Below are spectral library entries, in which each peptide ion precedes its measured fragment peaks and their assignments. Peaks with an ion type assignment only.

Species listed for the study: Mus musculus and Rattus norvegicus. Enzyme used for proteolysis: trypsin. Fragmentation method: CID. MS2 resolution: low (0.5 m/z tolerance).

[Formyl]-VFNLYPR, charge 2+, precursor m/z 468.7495
(175.02,3) (y1)
(257.05,6) (b2-H2O)
(272.11,52) (y2)
(275.08,6) (b2)
(371.17,4) (b3-H2O)
(389.16,32) (b3)
(405.20,8) (y6++)
(435.23,100) (y3)
(436.10,1) (y3 iso1)
(474.31,4) (a4)
(502.20,65) (b4)
(548.26,15) (y4)
(549.21,1) (y4 iso1)
(648.28,14) (b5-NH3)
(662.37,18) (y5)
(665.31,27) (b5)
Confidence in the match: 0.90